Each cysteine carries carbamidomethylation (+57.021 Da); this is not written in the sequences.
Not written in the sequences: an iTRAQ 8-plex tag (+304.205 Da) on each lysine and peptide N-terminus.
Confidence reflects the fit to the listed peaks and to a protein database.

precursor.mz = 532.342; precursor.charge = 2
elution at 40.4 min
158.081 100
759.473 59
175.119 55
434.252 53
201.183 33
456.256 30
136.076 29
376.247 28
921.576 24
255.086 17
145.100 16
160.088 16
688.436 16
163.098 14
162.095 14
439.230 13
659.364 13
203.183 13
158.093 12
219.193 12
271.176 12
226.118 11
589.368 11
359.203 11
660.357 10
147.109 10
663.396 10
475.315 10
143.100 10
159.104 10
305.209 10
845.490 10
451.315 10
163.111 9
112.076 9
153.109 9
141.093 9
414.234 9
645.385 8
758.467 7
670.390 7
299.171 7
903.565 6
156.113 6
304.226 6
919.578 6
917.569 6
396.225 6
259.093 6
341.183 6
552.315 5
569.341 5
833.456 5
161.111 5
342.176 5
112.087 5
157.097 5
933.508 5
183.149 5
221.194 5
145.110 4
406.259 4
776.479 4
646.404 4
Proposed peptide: AVTSILR, 98%
PTMs: only the fixed ones | Calculated mass: 1062.6704 Da | Matched intensity: 21% | Cleavages seen: 5 of 6 | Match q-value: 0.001 | Neutral mass: 1062.669 Da | Termini: one end was not made by the enzyme
Fragment annotation: 175.12: y_1 | 376.25: b_1 | 688.44: y_6 | 158.09: y_1-NH3 | 271.18: y_2-NH3 | 589.37: y_5 | 663.40: b_4 | 475.32: b_2 | 305.21: intact tag | 645.39: b_4-H2O | 758.47: b_5-H2O | 112.09: imm R-NH3 | 776.48: b_5

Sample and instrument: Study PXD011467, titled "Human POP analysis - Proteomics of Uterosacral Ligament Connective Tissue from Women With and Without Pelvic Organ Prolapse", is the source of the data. The sample is from Homo sapiens. Protease: trypsin. Data acquired on Q Exactive.